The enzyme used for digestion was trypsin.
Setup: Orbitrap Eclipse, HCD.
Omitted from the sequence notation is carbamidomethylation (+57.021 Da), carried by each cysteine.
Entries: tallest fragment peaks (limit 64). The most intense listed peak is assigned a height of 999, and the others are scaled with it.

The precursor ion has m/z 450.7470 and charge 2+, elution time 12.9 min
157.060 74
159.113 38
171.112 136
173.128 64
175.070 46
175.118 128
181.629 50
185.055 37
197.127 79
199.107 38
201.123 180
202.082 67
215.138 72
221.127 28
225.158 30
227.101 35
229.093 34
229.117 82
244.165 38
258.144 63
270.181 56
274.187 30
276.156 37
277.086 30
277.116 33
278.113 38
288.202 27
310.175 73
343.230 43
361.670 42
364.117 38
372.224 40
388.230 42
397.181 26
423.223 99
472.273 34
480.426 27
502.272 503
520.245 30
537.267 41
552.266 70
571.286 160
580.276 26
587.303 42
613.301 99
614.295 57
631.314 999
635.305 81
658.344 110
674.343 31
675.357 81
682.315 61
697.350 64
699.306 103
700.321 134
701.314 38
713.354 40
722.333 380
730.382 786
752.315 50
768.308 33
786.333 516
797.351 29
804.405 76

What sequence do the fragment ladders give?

Precursor (2+) at m/z 450.7470: neutral mass 899.479 Da.

From the C-terminus, the y series, with water plus one proton (19.018) as its origin:
y1 175.118: +156.100 = R
y2 274.187: +99.069 = V
y3 388.230: +114.043 = N
y4 502.272: +114.042 = N
y5 631.314: +129.042 = E
y6 730.382: +99.068 = V
Interval from the last y ion to the full peptide (MH+): 170.10 = maybe A + V, or G + L/I; order not shown

b ladder, starting at 1.007 for a proton, read from the N-terminus:
b2 171.112: +170.105 = maybe A + V, or G + L/I; order not shown
b3 270.181: +99.069 = V

What the steps support is <170.105>VENNVR; they leave the rest open.

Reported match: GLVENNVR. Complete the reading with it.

The gap of 170.105 is GL, calculated 170.106.
Total: 899.482 Da calculated, 899.479 Da from the precursor.

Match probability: 99%
Peak annotations: 171.112 [b2] | 175.118 [y1] | 201.123 [int. VE-CO] | 229.093 [int. NN] | 229.117 [int. VE] | 270.181 [b3] | 274.187 [y2] | 388.230 [y3] | 502.272 [y4] | 613.301 [y5-H2O] | 631.314 [y5] | 713.354 [y6-NH3] | 730.382 [y6]